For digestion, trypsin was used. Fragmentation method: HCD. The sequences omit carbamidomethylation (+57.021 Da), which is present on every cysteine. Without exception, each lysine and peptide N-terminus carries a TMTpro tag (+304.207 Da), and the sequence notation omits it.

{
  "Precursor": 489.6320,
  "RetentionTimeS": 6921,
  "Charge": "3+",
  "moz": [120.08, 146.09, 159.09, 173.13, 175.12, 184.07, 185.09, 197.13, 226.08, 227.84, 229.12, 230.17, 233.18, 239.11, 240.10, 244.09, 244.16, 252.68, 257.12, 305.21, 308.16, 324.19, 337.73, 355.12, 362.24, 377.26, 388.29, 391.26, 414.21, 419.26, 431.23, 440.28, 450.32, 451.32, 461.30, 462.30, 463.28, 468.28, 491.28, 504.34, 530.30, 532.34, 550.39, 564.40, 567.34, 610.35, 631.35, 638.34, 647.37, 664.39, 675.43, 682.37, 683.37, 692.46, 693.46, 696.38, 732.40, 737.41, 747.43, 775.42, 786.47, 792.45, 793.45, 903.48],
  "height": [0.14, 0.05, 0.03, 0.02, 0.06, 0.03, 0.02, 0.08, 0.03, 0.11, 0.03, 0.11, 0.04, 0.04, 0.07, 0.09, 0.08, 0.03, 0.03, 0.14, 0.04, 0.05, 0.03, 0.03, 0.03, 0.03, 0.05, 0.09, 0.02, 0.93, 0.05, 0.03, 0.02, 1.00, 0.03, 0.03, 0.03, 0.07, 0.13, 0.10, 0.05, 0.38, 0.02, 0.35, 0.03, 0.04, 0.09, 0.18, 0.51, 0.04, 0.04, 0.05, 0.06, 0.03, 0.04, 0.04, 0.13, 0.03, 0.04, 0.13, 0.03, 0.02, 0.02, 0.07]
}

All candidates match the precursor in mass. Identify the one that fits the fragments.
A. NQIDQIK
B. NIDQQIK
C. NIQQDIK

Result: B, NIDQQIK. Tally of matched b and y ions: 6 for A, 9 for B and 6 for C.

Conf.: 0.99
Annotated peaks:
229.12 → internal ID
244.09 → internal DQ
257.12 → internal QQ
305.21 → cleaved tag
391.26 → a1+
419.26 → b1+
451.32 → y1+
468.28 → y5++
504.34 → a2+
532.34 → b2+
564.40 → y2+
647.37 → b3+
675.43 → y3-NH3+
692.46 → y3+
747.43 → a4+
775.42 → b4+
903.48 → b5+
Probably co-isolated: GEFVTTVQQR, 3+, precursor 490.27. Ions: y1+ 175.12, y3+ 431.23, b2+ 491.28, y4+ 530.30, y5+ 631.35, b3+ 638.34, y6+ 732.40, b4+ 737.41